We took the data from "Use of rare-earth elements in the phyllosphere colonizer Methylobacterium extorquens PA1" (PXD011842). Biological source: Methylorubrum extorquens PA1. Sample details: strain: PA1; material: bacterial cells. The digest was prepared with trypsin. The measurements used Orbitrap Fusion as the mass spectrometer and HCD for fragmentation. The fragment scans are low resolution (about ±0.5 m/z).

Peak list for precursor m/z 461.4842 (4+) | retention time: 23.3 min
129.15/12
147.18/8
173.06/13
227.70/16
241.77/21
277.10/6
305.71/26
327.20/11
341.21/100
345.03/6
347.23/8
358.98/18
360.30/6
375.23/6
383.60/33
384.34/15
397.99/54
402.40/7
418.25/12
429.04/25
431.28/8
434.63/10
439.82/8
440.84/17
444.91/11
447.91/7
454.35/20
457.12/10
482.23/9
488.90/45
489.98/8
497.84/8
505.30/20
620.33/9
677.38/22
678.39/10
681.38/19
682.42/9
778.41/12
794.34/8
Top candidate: RMGHAGAIISATGDSAAEK
Match probability: 99%
Modifications: none
Calculated monoisotopic mass: 1841.9054 Da
Precursor mass error: +1.2 ppm
Explained intensity: 69%
Bond coverage: 15 of 18
Protein: Succinate--CoA ligase [ADP-forming] subunit alpha (mtkB, A0A1S1P988)
Residues: 248-266
Interpreted peaks: 129.15: a1 or y1-H2O; 147.18: y1; 173.06: b3(2+); 241.77: b4(2+); 277.10: b5(2+); 305.71: b6(2+); 327.20: b3-H2O; 341.21: b7(2+); 347.23: y3; 397.99: b8(2+); 418.25: y4; 454.35: b9(2+); 457.12: parent-H2O(4+); 482.23: b4; 488.90: b10-H2O(2+); 497.84: b10(2+); 505.30: y5; 620.33: y6; 677.38: y7; 678.39: y7 iso1; 681.38: b7 or y15(2+); 778.41: y8; 794.34: b8